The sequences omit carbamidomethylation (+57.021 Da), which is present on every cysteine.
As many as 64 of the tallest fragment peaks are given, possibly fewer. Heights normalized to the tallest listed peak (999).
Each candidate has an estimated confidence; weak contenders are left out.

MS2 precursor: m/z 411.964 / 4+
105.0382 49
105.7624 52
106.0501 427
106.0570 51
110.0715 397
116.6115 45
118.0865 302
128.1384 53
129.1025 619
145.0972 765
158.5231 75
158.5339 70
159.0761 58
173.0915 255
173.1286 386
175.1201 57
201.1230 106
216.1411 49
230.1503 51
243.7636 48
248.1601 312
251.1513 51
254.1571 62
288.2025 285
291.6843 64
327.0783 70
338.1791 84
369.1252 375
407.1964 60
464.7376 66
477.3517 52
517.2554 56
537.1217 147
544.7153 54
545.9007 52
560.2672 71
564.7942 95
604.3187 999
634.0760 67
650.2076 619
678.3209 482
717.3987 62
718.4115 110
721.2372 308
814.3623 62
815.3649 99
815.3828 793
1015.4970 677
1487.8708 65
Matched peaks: 175.1201 (y1), 288.2025 (y2), 678.3209 (y5), 815.3828 (y6), 464.7376 (y7^2), 1015.4970 (y8), 564.7942 (y9^2), 230.1503 (b2), 517.2554 (b5), 338.1791 (SIH internal), 110.0715 (imm. H)
Possible peptides:
* TKTGELSIHCTELR - very strong, 99%
Modified residues: only the fixed ones | Intensity explained: 30% | Cleavages seen: 8 of 13 | Protein: Lysine--tRNA ligase (lysS, Q8XD57) | Residues: 131-144 | Order taken from the database: T1-K2, T3-E5, C10-E12

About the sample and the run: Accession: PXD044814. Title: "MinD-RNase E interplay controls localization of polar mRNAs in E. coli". The material is from Escherichia coli. Minicells purified and lysed; anti-GFP pull-down of MS2-GFP-bound mRNA-protein complexes; on-bead trypsin digestion, C18 stage tips; nano-UPLC (Easy-nLC1000) 240-min gradient on Q Exactive Plus, HCD; MaxQuant/Perseus analysis. Conditions of this sample: strain: chi1488 (minicell-producing); material: minicells (cell poles); extract: anti-GFP pull-down of MS2-GFP-bound RNA, on-bead tryptic digest. The proteins were cleaved with trypsin. Spectrometer: Q Exactive Plus. Fragment peaks have been charge-reduced to 1+ wherever their charge could be determined.